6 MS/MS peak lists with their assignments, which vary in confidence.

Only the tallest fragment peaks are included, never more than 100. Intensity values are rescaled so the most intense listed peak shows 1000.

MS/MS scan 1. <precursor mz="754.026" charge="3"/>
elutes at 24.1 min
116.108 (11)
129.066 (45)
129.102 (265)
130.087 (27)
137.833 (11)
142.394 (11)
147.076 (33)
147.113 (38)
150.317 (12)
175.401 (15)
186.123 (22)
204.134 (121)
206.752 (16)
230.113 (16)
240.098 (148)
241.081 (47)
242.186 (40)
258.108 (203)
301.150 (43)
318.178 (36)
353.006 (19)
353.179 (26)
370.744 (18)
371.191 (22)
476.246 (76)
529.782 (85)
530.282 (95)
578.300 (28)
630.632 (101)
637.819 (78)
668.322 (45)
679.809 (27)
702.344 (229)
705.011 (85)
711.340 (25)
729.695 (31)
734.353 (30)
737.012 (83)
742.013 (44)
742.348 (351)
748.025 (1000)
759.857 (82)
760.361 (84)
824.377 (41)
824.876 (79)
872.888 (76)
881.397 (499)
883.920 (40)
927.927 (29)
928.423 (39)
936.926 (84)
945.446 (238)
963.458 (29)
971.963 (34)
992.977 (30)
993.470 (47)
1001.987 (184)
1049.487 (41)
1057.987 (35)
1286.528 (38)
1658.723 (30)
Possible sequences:
  Q(deam)QLKNEDETDRPSLESANGK	65%
  QQ(deam)LKNEDETDRPSLESANGK	35%
From protein: ADP-ribosylation factor-like protein 13B (ARL13B, Q3SXY8)
Interpreted peaks (first sequence):
147.113	y1
204.134	y2
318.178	y3
476.246	y5
529.782	y10^2
637.819	y12^2
702.344	y13^2
759.857	y14^2
824.377	y15^2
881.397	y16^2
945.446	y17^2
630.632	y17^3
1001.987	y18^2
668.322	y18^3
258.108	b2
371.191	b3
679.809	b11^2
129.102	y1-H2O
130.087	y1-NH3
186.123	y2-H2O
301.150	y3-NH3
872.888	y16-NH3^2
936.926	y17-NH3^2
992.977	y18-H2O^2
993.470	y18-NH3^2
240.098	b2-H2O
241.081	b2-NH3
353.179	b3-H2O
883.920	b15-H2O^2
927.927	b16-NH3^2
230.113	a2
748.025	parent-H2O^3
242.186	int. LK
530.282	y10^2+i
760.361	y14^2+i
824.876	y15^2+i
928.423	b16-NH3^2+i

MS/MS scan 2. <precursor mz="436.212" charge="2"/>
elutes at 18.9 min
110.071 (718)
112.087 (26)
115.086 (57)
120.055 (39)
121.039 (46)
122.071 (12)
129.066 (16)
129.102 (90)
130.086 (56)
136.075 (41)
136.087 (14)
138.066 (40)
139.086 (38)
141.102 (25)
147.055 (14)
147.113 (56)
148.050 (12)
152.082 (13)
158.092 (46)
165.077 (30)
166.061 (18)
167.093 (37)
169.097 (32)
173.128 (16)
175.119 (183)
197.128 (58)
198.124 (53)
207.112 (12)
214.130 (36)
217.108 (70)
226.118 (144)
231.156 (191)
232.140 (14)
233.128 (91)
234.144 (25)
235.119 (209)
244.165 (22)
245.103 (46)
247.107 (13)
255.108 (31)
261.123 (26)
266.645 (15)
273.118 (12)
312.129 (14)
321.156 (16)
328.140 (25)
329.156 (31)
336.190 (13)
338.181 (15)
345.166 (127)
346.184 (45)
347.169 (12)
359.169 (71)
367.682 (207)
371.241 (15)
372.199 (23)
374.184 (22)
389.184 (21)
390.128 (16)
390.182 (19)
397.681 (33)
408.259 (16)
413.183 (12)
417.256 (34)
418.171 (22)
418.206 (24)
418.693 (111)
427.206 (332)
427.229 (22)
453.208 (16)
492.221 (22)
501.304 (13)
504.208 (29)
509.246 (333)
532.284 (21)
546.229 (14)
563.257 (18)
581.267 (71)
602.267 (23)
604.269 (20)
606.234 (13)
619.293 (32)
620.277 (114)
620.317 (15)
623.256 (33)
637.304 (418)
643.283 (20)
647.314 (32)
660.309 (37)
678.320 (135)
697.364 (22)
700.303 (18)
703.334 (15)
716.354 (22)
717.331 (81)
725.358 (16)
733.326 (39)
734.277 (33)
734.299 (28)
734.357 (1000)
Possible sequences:
  HPQYGNR	98%
Formula: C37H54N14O11
Interpreted peaks:
175.119	y1
346.184	y3
509.246	y4
637.304	y5
734.357	y6
367.682	y6^2
235.119	b2
158.092	y1-NH3
329.156	y3-NH3
492.221	y4-NH3
620.277	y5-NH3
717.331	y6-NH3
359.169	y6-NH3^2
217.108	b2-H2O
345.166	b3-H2O
255.108	b4-NH3^2
427.206	parent-H2O^2
198.124	int. PQ-CO
226.118	int. PQ
389.184	int. PQY
110.071	immonium H
112.087	immonium R-NH3
136.075	immonium Y

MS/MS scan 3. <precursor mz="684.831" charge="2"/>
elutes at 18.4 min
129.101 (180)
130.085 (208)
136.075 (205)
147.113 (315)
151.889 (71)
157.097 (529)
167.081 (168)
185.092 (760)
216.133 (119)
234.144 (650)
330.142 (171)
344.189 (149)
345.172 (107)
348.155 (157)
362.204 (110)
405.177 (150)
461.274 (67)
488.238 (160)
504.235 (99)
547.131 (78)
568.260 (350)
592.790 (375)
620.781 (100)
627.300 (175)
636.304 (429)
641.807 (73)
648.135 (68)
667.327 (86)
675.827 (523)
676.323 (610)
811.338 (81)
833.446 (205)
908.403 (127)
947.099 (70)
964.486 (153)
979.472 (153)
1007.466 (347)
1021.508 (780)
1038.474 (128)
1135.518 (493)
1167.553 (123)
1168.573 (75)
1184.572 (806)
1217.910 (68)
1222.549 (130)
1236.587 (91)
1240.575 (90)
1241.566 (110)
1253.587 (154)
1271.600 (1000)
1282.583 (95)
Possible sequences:
  PSYGMSREVQSK	99%
Formula: C57H93N17O20S; From protein: Transgelin (TAGLN, Q01995)
Interpreted peaks:
147.113	y1
234.144	y2
362.204	y3
461.274	y4
833.446	y7
964.486	y8
1021.508	y9
1184.572	y10
592.790	y10^2
1271.600	y11
636.304	y11^2
185.092	b2
348.155	b3
405.177	b4
1007.466	b9
504.235	b9^2
1135.518	b10
568.260	b10^2
1222.549	b11
129.101	y1-H2O
130.085	y1-NH3
216.133	y2-H2O
344.189	y3-H2O
345.172	y3-NH3
1167.553	y10-NH3
1253.587	y11-H2O
627.300	y11-H2O^2
167.081	b2-H2O
330.142	b3-H2O
157.097	a2
675.827	parent-H2O^2
676.323	parent-NH3^2
136.075	immonium Y

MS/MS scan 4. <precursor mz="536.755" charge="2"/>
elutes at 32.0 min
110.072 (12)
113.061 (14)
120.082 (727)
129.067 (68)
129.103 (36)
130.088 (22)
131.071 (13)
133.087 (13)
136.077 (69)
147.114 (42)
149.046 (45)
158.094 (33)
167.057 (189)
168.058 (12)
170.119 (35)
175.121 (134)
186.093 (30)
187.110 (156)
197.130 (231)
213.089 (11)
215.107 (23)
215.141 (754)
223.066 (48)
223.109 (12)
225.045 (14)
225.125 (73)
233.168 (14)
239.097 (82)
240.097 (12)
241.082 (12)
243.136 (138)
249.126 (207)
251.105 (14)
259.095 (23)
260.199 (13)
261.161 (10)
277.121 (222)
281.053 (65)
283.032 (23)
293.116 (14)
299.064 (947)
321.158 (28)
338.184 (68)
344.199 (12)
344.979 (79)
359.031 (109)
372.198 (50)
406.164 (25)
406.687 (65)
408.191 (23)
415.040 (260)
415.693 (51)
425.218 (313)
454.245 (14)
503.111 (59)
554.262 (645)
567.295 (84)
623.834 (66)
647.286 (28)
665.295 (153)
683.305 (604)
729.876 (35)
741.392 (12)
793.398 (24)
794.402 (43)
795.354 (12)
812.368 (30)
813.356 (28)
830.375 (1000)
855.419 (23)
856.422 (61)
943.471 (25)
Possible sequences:
  EIFEESYR	99%
Formula: C48H69N11O17
Interpreted peaks:
175.121	y1
338.184	y2
425.218	y3
554.262	y4
683.305	y5
830.375	y6
415.693	y6^2
243.136	b2
158.094	y1-NH3
321.158	y2-NH3
408.191	y3-NH3
665.295	y5-H2O
812.368	y6-H2O
813.356	y6-NH3
406.687	y6-H2O^2
225.125	b2-H2O
372.198	b3-H2O
215.141	a2
223.109	int. SY-CO
233.168	int. IF-CO
241.082	int. EE-H2O
249.126	int. FE-CO
251.105	int. SY
259.095	int. EE
261.161	int. IF
277.121	int. FE
406.164	int. FEE
120.082	immonium F
136.077	immonium Y

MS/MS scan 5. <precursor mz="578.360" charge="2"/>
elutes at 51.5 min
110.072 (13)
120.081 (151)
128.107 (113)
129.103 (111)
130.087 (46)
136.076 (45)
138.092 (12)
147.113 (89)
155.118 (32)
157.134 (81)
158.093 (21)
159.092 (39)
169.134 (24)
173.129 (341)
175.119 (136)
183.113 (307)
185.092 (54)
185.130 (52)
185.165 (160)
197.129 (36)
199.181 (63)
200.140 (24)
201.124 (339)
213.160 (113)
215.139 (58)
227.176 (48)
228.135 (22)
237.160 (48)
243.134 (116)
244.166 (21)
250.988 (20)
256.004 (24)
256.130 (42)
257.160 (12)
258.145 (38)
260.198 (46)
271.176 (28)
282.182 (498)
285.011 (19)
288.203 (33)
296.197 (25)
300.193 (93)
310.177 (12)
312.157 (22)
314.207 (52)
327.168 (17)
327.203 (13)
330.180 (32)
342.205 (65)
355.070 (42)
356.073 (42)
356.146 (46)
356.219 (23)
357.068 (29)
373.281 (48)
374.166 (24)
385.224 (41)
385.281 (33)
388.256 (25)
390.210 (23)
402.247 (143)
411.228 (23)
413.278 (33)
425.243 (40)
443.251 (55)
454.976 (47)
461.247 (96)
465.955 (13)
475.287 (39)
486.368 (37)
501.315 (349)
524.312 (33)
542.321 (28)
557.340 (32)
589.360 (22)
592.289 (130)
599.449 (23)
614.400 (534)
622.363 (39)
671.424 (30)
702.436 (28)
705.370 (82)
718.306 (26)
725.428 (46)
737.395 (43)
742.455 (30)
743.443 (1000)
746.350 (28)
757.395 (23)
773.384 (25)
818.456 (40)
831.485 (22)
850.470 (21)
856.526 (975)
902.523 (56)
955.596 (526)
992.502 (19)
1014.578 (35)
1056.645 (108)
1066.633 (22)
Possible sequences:
  VTVLEIVNLR	99%
Formula: C52H94N14O15; From protein: Phospholipase B1, membrane-associated (PLB1, Q6P1J6)
Interpreted peaks:
175.119	y1
288.203	y2
402.247	y3
501.315	y4
614.400	y5
743.443	y6
856.526	y7
955.596	y8
1056.645	y9
201.124	b2
300.193	b3
413.278	b4
542.321	b5
158.093	y1-NH3
271.176	y2-NH3
385.224	y3-NH3
725.428	y6-H2O
183.113	b2-H2O
282.182	b3-H2O
524.312	b5-H2O
173.129	a2
385.281	a4
185.165	int. VL-CO
200.140	int. NL-CO
213.160	int. VL
215.139	int. LE-CO
228.135	int. NL
243.134	int. LE
296.197	int. TVL-H2O
314.207	int. TVL
327.203	int. IVN
342.205	int. VLE
356.219	int. LEI
443.251	int. TVLE

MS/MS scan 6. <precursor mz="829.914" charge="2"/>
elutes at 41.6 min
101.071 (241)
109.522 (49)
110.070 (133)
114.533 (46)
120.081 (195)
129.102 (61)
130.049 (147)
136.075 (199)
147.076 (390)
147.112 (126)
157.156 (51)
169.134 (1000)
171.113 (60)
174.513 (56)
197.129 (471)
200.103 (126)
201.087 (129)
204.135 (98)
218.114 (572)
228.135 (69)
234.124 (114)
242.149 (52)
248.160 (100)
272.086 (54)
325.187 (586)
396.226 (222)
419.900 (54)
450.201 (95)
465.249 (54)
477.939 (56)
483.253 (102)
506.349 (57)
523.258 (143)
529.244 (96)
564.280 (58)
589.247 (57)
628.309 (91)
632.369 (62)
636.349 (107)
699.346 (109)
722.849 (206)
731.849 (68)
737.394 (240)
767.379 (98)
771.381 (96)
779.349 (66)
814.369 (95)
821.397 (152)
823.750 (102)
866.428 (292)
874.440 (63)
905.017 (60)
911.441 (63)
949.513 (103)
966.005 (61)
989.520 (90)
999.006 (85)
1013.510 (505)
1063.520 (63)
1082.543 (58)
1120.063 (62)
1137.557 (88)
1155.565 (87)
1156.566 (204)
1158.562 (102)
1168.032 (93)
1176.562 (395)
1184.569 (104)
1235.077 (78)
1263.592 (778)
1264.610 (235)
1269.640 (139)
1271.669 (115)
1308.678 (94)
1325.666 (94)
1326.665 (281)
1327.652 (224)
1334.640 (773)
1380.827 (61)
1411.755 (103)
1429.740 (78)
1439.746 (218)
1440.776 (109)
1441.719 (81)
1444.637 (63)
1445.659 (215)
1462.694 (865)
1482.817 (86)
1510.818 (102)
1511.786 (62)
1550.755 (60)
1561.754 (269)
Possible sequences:
  PVQASYFETLRQGY	99%
Formula: C76H111N19O23; From protein: Diphosphoinositol polyphosphate phosphohydrolase 1 (NUDT3, O95989)
Interpreted peaks:
523.258	y4
636.349	y5
737.394	y6
866.428	y7
1013.510	y8
1176.562	y9
1263.592	y10
1334.640	y11
1462.694	y12
731.849	y12^2
1561.754	y13
197.129	b2
325.187	b3
396.226	b4
483.253	b5
1158.562	y9-H2O
1445.659	y12-NH3
722.849	y12-H2O^2
465.249	b5-H2O
628.309	b6-H2O
169.134	a2
821.397	parent-NH3^2
200.103	int. QA
228.135	int. VQ
450.201	int. QASY
101.071	immonium Q
120.081	immonium F
136.075	immonium Y

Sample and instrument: The sample was sourced from Homo sapiens. The spectra were recorded with HCD fragmentation.